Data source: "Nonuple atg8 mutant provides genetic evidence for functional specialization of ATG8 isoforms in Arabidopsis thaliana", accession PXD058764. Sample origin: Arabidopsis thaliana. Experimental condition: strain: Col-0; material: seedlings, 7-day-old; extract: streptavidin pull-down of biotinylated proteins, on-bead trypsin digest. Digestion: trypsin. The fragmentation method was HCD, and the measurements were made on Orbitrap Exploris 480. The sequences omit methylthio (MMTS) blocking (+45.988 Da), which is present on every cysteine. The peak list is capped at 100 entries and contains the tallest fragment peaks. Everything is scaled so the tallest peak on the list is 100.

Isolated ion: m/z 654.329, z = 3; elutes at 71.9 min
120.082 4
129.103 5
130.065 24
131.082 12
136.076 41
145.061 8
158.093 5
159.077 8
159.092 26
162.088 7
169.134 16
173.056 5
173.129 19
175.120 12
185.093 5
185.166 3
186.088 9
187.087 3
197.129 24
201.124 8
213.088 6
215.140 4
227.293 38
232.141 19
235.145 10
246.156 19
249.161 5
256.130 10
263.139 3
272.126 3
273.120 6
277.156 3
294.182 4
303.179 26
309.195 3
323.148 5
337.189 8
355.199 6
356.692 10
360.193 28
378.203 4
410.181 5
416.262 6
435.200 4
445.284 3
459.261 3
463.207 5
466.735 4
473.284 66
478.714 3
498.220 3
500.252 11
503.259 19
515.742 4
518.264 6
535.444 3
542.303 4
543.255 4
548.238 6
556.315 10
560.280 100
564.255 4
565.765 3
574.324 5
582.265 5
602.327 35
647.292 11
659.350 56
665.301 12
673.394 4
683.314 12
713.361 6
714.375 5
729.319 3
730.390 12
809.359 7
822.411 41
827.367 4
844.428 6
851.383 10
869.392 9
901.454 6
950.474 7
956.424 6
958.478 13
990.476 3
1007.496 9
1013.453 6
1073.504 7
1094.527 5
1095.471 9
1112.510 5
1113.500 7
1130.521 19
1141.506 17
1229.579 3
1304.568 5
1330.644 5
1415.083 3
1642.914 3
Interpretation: SAPVYITVGDGGNQEGLAGR 0.99
Modified residues: none; Elemental formula: C83H133N25O30; Precursor neutral mass: 1959.965 Da; Stretches of unproven order: S1-A2
Peaks accounted for: {"y1 +R": 175.12, "y2 +G": 232.14, "y3 +A": 303.18, "y4 +L": 416.26, "y5 +G": 473.28, "y6 +E": 602.33, "y7 +Q": 730.39, "y8 +N": 844.43, "y9 +G": 901.45, "y10 +G": 958.48, "y11 +D": 1073.50, "y12 +G": 1130.52, "y12^2+": 565.77, "y13 +V": 1229.58, "y14 +T": 1330.64, "b2 +SA": 159.08, "b3 +P": 256.13, "b4 +V": 355.20, "b5 +Y": 518.26, "y1-NH3": 158.09, "y7-NH3": 713.36, "y7-H2O^2+": 356.69, "y12-H2O": 1112.51, "y12-NH3": 1113.50, "b4-H2O": 337.19, "b5-H2O": 500.25, "a2": 131.08, "int(VGD)": 272.13, "int(PVY)": 360.19, "int(YIT)": 378.20, "int(PVYIT)": 574.32, "int(PVYITV)": 673.39, "imm Y": 136.08}